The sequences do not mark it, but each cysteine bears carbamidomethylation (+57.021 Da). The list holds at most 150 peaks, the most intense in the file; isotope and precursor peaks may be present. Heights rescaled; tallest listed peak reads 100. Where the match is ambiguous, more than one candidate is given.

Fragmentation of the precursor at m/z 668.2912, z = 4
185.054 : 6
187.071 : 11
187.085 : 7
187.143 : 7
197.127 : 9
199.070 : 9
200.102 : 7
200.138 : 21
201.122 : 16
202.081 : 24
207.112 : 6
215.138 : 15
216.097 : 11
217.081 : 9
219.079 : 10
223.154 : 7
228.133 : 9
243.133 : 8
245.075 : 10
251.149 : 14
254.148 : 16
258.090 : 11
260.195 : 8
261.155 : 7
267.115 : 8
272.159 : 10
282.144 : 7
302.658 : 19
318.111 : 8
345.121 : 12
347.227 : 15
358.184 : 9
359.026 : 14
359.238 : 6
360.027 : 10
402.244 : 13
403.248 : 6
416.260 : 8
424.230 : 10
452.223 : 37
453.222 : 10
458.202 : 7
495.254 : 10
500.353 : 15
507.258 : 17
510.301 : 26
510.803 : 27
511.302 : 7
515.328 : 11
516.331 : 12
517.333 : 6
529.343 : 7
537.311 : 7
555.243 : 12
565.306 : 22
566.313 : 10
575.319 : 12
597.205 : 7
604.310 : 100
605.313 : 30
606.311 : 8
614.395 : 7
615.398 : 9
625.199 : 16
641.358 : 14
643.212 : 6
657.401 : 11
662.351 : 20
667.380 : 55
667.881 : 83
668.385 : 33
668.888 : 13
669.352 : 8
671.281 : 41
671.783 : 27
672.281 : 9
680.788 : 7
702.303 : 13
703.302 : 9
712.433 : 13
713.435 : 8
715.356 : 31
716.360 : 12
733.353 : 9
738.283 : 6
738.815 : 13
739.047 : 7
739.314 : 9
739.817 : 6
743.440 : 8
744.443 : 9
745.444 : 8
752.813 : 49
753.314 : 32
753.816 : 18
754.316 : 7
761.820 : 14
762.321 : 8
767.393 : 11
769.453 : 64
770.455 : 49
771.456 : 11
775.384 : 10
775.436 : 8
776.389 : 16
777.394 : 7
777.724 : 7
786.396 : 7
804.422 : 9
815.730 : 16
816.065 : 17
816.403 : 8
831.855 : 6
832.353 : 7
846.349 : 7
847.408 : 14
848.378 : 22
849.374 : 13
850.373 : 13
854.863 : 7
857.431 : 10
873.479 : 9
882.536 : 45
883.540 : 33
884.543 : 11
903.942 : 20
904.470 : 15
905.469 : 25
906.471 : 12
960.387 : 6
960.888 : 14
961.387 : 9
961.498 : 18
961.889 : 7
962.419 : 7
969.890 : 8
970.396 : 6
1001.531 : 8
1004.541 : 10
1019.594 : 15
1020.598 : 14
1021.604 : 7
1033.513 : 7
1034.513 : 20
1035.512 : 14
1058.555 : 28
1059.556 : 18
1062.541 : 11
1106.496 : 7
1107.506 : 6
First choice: EDCTHINFRGEYWNDEPCSLK (90%)
Modified residues: only the fixed ones; Elemental formula: C114H164N32O39S2; Matched intensity: 26%; Protein: Galactose-specific lectin nattectin-like (LOC115585363, A0A671YZV5); Location: 147-167; Measured neutral mass: 2669.136 Da; Stretches of unproven order: E1-D2, C3-H5, I6-Y12, L20-K21
What each peak is:
a2 217.081
b2 245.075
y2 260.195
y5 2+ 302.658
internal-PCS 345.121
y3 347.227
internal-PCSL 458.202
y4 507.258
y5 604.310
y5 iso1 605.313
y5 iso2 606.311
b5-H2O 625.199
b5 643.212
b11-H2O 2+ 671.281
b11-H2O 2+ iso1 671.783
b11-H2O 2+ iso2 672.281
y6 733.353
b6-H2O 738.283
b12-H2O 2+ 752.813
b12-H2O 2+ iso1 753.314
b12-H2O 2+ iso2 753.816
b12-H2O 2+ iso3 754.316
b12 2+ 761.820
b12 2+ iso1 762.321
b13-NH3 2+ 846.349
y7 848.378
y7 iso1 849.374
y7 iso2 850.373
b13 2+ 854.863
b15-H2O 2+ 960.387
b15-NH3 2+ 960.888
b15-NH3 2+ iso1 961.387
b15-NH3 2+ iso2 961.889
y8 962.419

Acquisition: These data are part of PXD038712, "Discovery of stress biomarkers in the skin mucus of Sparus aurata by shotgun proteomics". Species of origin: Sparus aurata. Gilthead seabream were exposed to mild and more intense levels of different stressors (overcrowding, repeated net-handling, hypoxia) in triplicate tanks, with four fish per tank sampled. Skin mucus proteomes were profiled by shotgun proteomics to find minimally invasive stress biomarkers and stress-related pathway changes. The sample: material: skin mucus; treatment: hypoxia. The proteins underwent trypsin digestion. Recorded on Q Exactive.